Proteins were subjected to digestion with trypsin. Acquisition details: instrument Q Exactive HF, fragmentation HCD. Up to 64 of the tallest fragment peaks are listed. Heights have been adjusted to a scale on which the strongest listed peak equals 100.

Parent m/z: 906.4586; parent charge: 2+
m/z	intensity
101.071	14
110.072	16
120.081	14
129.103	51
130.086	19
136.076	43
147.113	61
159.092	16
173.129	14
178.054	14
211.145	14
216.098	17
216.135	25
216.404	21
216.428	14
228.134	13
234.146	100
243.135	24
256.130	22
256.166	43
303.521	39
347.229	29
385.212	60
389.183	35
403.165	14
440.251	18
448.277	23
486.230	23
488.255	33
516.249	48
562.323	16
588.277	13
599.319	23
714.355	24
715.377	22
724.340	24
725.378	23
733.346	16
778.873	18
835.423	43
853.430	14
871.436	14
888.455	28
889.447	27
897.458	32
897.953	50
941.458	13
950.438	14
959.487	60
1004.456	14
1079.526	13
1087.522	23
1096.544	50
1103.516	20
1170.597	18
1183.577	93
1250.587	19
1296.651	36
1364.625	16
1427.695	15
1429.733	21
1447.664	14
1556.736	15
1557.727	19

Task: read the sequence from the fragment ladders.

Since the precursor at m/z 906.4586 has charge 2+, its neutral mass is 1810.903 Da.

The y series is read from the C-terminus and starts from water plus a proton (19.018):
y1 147.113: +128.095 = K
y2 234.146: +87.033 = S
y3 347.229: +113.083 = L/I
y4 448.277: +101.048 = T
y5 562.323: +114.046 = N
y6 725.378: +163.055 = Y
y8 959.487: +234.109 = a gap (could be A + Y, or F + S, or H + P, in either order)
y9 1096.544: +137.057 = H
y10 1183.577: +87.033 = S
y11 1296.651: +113.074 = L/I
y12 1427.695: +131.044 = M
y13 1556.736: +129.041 = E
Gap between the last y ion and the whole peptide (MH+): 255.17 = a gap (could be R + V, in either order)

Reading the b ions from the N-terminus, with a proton (1.007) as the start:
b? 256.166: +255.159 = a gap (could be R + V, in either order)
b? 385.212: +129.046 = E
b? 516.249: +131.037 = M
b? 853.430: +337.181 = a gap that this step does not resolve
b? 1087.522: +234.092 = a gap (could be A + Y, or F + S, or H + P, in either order)
b? 1250.587: +163.065 = Y
b? 1364.625: +114.038 = N

Together the steps give (255.159 Da)EMLSH(234.092 Da)YNTLSK, with each open stretch written as its mass. Leu and Ile weigh the same, so both are written L.

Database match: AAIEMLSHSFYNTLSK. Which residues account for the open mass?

255.159 = AAI (calculated 255.158)
234.092 = SF (calculated 234.100)
Peptide mass: 1810.892 Da (calculated).

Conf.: confident
Assignments:
H immonium	110.072
F immonium	120.081
y1-18	129.103
y1-17	130.086
Y immonium	136.076
y1	147.113
int NT	216.098
y2-18	216.135
y2	234.146
int IE	243.135
b3	256.166
y3	347.229
b4	385.212
y4	448.277
a5	488.255
b5	516.249
y5	562.323
y12^2	714.355
b13-18^2	724.340
y6	725.378
b13^2	733.346
y13^2	778.873
y14^2	835.423
b8	853.430
precursor-18^2	897.458
precursor-17^2	897.953
y8-18	941.458
y8	959.487
y9-17	1079.526
b10	1087.522
y9	1096.544
y10	1183.577
b11	1250.587
y11	1296.651
b12	1364.625
y12	1427.695
b13-18	1447.664
y13	1556.736
y13 isotope	1557.727